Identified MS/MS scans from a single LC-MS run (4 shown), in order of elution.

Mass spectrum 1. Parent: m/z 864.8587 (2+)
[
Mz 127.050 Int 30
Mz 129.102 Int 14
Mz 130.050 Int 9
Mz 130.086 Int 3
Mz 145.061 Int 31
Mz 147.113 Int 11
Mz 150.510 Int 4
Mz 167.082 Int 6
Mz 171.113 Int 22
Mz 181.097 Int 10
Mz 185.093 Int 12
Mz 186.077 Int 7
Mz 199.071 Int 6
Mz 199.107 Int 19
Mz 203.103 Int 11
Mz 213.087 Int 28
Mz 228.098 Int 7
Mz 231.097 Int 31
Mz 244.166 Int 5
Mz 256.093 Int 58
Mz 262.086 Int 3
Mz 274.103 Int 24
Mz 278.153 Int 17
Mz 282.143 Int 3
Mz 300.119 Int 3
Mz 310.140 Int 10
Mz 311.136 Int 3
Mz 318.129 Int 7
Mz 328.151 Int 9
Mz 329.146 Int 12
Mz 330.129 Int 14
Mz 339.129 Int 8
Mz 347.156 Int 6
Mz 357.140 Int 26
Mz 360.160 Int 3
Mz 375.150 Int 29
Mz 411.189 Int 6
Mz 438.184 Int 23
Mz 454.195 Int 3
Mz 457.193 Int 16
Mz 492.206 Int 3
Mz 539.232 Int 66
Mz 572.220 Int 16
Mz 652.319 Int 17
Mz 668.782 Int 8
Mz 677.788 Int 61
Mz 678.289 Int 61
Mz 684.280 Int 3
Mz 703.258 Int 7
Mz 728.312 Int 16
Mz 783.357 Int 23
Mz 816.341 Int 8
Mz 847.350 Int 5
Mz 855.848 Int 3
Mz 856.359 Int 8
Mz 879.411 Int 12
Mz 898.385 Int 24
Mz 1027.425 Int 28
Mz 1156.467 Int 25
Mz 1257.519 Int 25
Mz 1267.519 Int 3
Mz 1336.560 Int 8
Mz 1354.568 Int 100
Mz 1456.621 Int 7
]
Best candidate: GSETPTEEDMITC[Carbamidomethyl]MK
Confidence: 99%
Chemical formula: C68H113N17O29S3
From protein: (S)-3-amino-2-methylpropionate transaminase (NEMVEDRAFT_v1g227385, A7SPT6)
Order not fixed by the main ion series: G1-S2
Ions assigned:
[
Mz 127.050 Int 30 <b2-H2O>
Mz 129.102 Int 14 <y1-H2O>
Mz 130.050 Int 9 <unknown>
Mz 130.086 Int 3 <y1-NH3>
Mz 145.061 Int 31 <b2>
Mz 147.113 Int 11 <y1>
Mz 150.510 Int 4 <unknown>
Mz 167.082 Int 6 <unknown>
Mz 171.113 Int 22 <int TP-CO>
Mz 181.097 Int 10 <int TP-H2O>
Mz 185.093 Int 12 <unknown>
Mz 186.077 Int 7 <unknown>
Mz 199.071 Int 6 <unknown>
Mz 199.107 Int 19 <int TP>
Mz 203.103 Int 11 <int ET-CO>
Mz 213.087 Int 28 <int ET-H2O>
Mz 228.098 Int 7 <unknown>
Mz 231.097 Int 31 <int ET>
Mz 244.166 Int 5 <unknown>
Mz 256.093 Int 58 <b3-H2O>
Mz 262.086 Int 3 <int TC[Carbamidomethyl]>
Mz 274.103 Int 24 <b3>
Mz 278.153 Int 17 <y2>
Mz 282.143 Int 3 <unknown>
Mz 300.119 Int 3 <int SET-H2O>
Mz 310.140 Int 10 <int ETP-H2O>
Mz 311.136 Int 3 <unknown>
Mz 318.129 Int 7 <int SET>
Mz 328.151 Int 9 <int ETP>
Mz 329.146 Int 12 <unknown>
Mz 330.129 Int 14 <unknown>
Mz 339.129 Int 8 <unknown>
Mz 347.156 Int 6 <a4>
Mz 357.140 Int 26 <b4-H2O>
Mz 360.160 Int 3 <int DMI>
Mz 375.150 Int 29 <b4>
Mz 411.189 Int 6 <unknown>
Mz 438.184 Int 23 <y3>
Mz 454.195 Int 3 <b5-H2O>
Mz 457.193 Int 16 <int PTEE>
Mz 492.206 Int 3 <unknown>
Mz 539.232 Int 66 <y4>
Mz 572.220 Int 16 <int PTEED>
Mz 652.319 Int 17 <y5>
Mz 668.782 Int 8 <y11-H2O^2+>
Mz 677.788 Int 61 <y11^2+>
Mz 678.289 Int 61 <y11^2+ isotope>
Mz 684.280 Int 3 <b7-H2O>
Mz 703.258 Int 7 <int PTEEDM>
Mz 728.312 Int 16 <y12^2+>
Mz 783.357 Int 23 <y6>
Mz 816.341 Int 8 <unknown>
Mz 847.350 Int 5 <unknown>
Mz 855.848 Int 3 <precursor-H2O^2+>
Mz 856.359 Int 8 <unknown>
Mz 879.411 Int 12 <unknown>
Mz 898.385 Int 24 <y7>
Mz 1027.425 Int 28 <y8>
Mz 1156.467 Int 25 <y9>
Mz 1257.519 Int 25 <y10>
Mz 1267.519 Int 3 <unknown>
Mz 1336.560 Int 8 <y11-H2O>
Mz 1354.568 Int 100 <y11>
Mz 1456.621 Int 7 <unknown>
]

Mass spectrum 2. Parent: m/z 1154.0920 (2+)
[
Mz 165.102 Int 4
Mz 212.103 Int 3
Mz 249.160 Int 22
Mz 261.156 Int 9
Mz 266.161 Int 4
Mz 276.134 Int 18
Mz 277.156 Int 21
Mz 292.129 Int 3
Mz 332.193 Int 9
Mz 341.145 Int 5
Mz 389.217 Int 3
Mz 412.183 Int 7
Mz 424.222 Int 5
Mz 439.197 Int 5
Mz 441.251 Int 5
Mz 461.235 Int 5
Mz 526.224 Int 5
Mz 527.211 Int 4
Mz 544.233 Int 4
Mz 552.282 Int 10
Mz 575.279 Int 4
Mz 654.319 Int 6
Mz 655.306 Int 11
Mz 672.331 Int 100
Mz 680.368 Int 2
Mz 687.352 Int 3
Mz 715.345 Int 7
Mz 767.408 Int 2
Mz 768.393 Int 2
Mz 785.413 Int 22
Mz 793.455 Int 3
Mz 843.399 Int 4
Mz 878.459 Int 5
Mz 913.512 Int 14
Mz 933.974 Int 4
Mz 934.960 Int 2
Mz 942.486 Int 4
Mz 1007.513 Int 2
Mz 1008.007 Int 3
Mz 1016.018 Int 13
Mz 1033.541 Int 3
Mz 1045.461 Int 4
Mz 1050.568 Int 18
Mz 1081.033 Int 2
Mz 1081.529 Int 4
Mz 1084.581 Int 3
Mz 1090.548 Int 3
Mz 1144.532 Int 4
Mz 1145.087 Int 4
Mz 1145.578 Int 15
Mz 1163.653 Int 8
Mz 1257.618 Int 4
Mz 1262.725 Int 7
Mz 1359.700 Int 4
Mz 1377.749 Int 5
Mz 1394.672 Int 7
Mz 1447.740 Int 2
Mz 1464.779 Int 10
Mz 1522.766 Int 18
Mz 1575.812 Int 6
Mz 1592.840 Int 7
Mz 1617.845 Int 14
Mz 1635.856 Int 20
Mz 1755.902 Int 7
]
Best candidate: YIFQYQSDVIHKIPNEANK
Confidence: 99%
Chemical formula: C106H159N27O31
From protein: Vitellogenin (NEMVEDRAFT_v1g205229, A7S177)
Order not fixed by the main ion series: Y1-I2
Ions assigned:
[
Mz 165.102 Int 4 <unknown>
Mz 212.103 Int 3 <int PN>
Mz 249.160 Int 22 <a2>
Mz 261.156 Int 9 <y2>
Mz 266.161 Int 4 <int HK>
Mz 276.134 Int 18 <int FQ>
Mz 277.156 Int 21 <b2>
Mz 292.129 Int 3 <int QY>
Mz 332.193 Int 9 <y3>
Mz 341.145 Int 5 <int PNE>
Mz 389.217 Int 3 <int IFQ>
Mz 412.183 Int 7 <int PNEA>
Mz 424.222 Int 5 <b3>
Mz 439.197 Int 5 <int FQY>
Mz 441.251 Int 5 <unknown>
Mz 461.235 Int 5 <y4>
Mz 526.224 Int 5 <int PNEAN>
Mz 527.211 Int 4 <unknown>
Mz 544.233 Int 4 <unknown>
Mz 552.282 Int 10 <b4>
Mz 575.279 Int 4 <y5>
Mz 654.319 Int 6 <y6-H2O>
Mz 655.306 Int 11 <y6-NH3>
Mz 672.331 Int 100 <y6>
Mz 680.368 Int 2 <y12-H2O^2+>
Mz 687.352 Int 3 <a5>
Mz 715.345 Int 7 <b5>
Mz 767.408 Int 2 <y7-H2O>
Mz 768.393 Int 2 <y7-NH3>
Mz 785.413 Int 22 <y7>
Mz 793.455 Int 3 <unknown>
Mz 843.399 Int 4 <b6>
Mz 878.459 Int 5 <y15^2+>
Mz 913.512 Int 14 <y8>
Mz 933.974 Int 4 <y16-NH3^2+>
Mz 934.960 Int 2 <unknown>
Mz 942.486 Int 4 <y16^2+>
Mz 1007.513 Int 2 <y17-NH3^2+>
Mz 1008.007 Int 3 <y17-NH3^2+ isotope>
Mz 1016.018 Int 13 <y17^2+>
Mz 1033.541 Int 3 <y9-NH3>
Mz 1045.461 Int 4 <b8>
Mz 1050.568 Int 18 <y9>
Mz 1081.033 Int 2 <b18^2+>
Mz 1081.529 Int 4 <b18^2+ isotope>
Mz 1084.581 Int 3 <unknown>
Mz 1090.548 Int 3 <unknown>
Mz 1144.532 Int 4 <b9>
Mz 1145.087 Int 4 <precursor-H2O^2+>
Mz 1145.578 Int 15 <precursor-NH3^2+>
Mz 1163.653 Int 8 <y10>
Mz 1257.618 Int 4 <b10>
Mz 1262.725 Int 7 <y11>
Mz 1359.700 Int 4 <unknown>
Mz 1377.749 Int 5 <y12>
Mz 1394.672 Int 7 <b11>
Mz 1447.740 Int 2 <unknown>
Mz 1464.779 Int 10 <y13>
Mz 1522.766 Int 18 <b12>
Mz 1575.812 Int 6 <y14-NH3>
Mz 1592.840 Int 7 <y14>
Mz 1617.845 Int 14 <b13-H2O>
Mz 1635.856 Int 20 <b13>
Mz 1755.902 Int 7 <y15>
]

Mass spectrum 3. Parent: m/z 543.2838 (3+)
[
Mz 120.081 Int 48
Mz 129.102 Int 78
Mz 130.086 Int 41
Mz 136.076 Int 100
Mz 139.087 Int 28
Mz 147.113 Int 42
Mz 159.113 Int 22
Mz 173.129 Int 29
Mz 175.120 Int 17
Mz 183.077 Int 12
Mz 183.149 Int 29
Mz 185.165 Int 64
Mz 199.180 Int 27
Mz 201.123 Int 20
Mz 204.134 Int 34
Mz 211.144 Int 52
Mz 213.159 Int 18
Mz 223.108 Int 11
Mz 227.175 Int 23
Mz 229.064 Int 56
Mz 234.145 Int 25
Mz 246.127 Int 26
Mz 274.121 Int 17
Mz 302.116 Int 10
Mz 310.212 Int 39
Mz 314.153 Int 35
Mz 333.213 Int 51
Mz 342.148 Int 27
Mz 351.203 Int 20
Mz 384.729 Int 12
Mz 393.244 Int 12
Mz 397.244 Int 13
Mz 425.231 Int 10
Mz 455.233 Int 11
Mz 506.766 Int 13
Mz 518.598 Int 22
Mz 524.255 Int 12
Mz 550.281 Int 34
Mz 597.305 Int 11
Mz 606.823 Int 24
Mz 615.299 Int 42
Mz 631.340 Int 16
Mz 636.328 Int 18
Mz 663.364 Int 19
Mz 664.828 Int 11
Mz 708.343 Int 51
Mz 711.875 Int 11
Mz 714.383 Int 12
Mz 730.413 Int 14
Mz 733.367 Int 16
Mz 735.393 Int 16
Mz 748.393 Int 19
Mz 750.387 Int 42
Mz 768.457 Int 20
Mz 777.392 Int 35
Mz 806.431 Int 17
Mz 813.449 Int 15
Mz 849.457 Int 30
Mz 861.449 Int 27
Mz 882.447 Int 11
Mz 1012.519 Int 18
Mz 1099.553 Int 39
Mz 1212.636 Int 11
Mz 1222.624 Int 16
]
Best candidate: VISVGGGDHAVFQWR
Confidence: 99%
Chemical formula: C74H110N22O20
From protein: Echinoderm microtubule-associated protein-like 6 (NEMVEDRAFT_v1g83511, A7RIZ6)
Order not fixed by the main ion series: V1-I2, G5-H9, F12-W14
Ions assigned:
[
Mz 120.081 Int 48 <immonium F>
Mz 129.102 Int 78 <unknown>
Mz 130.086 Int 41 <unknown>
Mz 136.076 Int 100 <unknown>
Mz 139.087 Int 28 <unknown>
Mz 147.113 Int 42 <unknown>
Mz 159.113 Int 22 <unknown>
Mz 173.129 Int 29 <unknown>
Mz 175.120 Int 17 <y1>
Mz 183.077 Int 12 <unknown>
Mz 183.149 Int 29 <unknown>
Mz 185.165 Int 64 <a2>
Mz 199.180 Int 27 <unknown>
Mz 201.123 Int 20 <unknown>
Mz 204.134 Int 34 <unknown>
Mz 211.144 Int 52 <unknown>
Mz 213.159 Int 18 <b2>
Mz 223.108 Int 11 <unknown>
Mz 227.175 Int 23 <unknown>
Mz 229.064 Int 56 <unknown>
Mz 234.145 Int 25 <unknown>
Mz 246.127 Int 26 <unknown>
Mz 274.121 Int 17 <unknown>
Mz 302.116 Int 10 <unknown>
Mz 310.212 Int 39 <unknown>
Mz 314.153 Int 35 <unknown>
Mz 333.213 Int 51 <unknown>
Mz 342.148 Int 27 <unknown>
Mz 351.203 Int 20 <unknown>
Mz 384.729 Int 12 <unknown>
Mz 393.244 Int 12 <unknown>
Mz 397.244 Int 13 <unknown>
Mz 425.231 Int 10 <unknown>
Mz 455.233 Int 11 <unknown>
Mz 506.766 Int 13 <unknown>
Mz 518.598 Int 22 <unknown>
Mz 524.255 Int 12 <unknown>
Mz 550.281 Int 34 <unknown>
Mz 597.305 Int 11 <unknown>
Mz 606.823 Int 24 <unknown>
Mz 615.299 Int 42 <y11^2+>
Mz 631.340 Int 16 <unknown>
Mz 636.328 Int 18 <y4>
Mz 663.364 Int 19 <unknown>
Mz 664.828 Int 11 <y12^2+>
Mz 708.343 Int 51 <y13^2+>
Mz 711.875 Int 11 <unknown>
Mz 714.383 Int 12 <unknown>
Mz 730.413 Int 14 <unknown>
Mz 733.367 Int 16 <unknown>
Mz 735.393 Int 16 <y5>
Mz 748.393 Int 19 <unknown>
Mz 750.387 Int 42 <unknown>
Mz 768.457 Int 20 <unknown>
Mz 777.392 Int 35 <unknown>
Mz 806.431 Int 17 <y6>
Mz 813.449 Int 15 <unknown>
Mz 849.457 Int 30 <unknown>
Mz 861.449 Int 27 <unknown>
Mz 882.447 Int 11 <unknown>
Mz 1012.519 Int 18 <unknown>
Mz 1099.553 Int 39 <unknown>
Mz 1212.636 Int 11 <unknown>
Mz 1222.624 Int 16 <unknown>
]

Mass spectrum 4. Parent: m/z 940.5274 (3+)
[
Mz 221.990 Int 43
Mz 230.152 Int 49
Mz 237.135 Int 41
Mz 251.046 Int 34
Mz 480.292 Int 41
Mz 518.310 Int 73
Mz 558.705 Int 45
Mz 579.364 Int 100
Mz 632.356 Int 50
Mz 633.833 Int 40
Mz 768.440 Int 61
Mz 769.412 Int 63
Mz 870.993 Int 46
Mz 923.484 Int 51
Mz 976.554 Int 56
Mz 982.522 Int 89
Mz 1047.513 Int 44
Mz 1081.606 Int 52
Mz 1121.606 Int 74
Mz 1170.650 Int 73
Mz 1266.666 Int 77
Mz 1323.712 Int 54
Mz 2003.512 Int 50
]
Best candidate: TKLHVKPSISTFTLGQVNVHNPFVR
Confidence: 90%
Chemical formula: C129H207N37O34
From protein: Vitellogenin (NEMVEDRAFT_v1g205229, A7S177)
Order not fixed by the main ion series: T1-K2, L3-H4, K6-L14, G15-Q16, P22-R25
Ions assigned:
[
Mz 221.990 Int 43 <unknown>
Mz 230.152 Int 49 <b2>
Mz 237.135 Int 41 <int HV>
Mz 251.046 Int 34 <unknown>
Mz 480.292 Int 41 <b4>
Mz 518.310 Int 73 <y4>
Mz 558.705 Int 45 <unknown>
Mz 579.364 Int 100 <b5>
Mz 632.356 Int 50 <y5>
Mz 633.833 Int 40 <y11^2+>
Mz 768.440 Int 61 <b14-H2O^2+>
Mz 769.412 Int 63 <y6>
Mz 870.993 Int 46 <unknown>
Mz 923.484 Int 51 <unknown>
Mz 976.554 Int 56 <b18^2+>
Mz 982.522 Int 89 <y8>
Mz 1047.513 Int 44 <unknown>
Mz 1081.606 Int 52 <y9>
Mz 1121.606 Int 74 <unknown>
Mz 1170.650 Int 73 <y21^2+>
Mz 1266.666 Int 77 <y11>
Mz 1323.712 Int 54 <unknown>
Mz 2003.512 Int 50 <unknown>
]

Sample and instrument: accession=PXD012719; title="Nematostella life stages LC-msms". Biological source: Nematostella vectensis. Cleaved with trypsin. Measured on Q Exactive (HCD).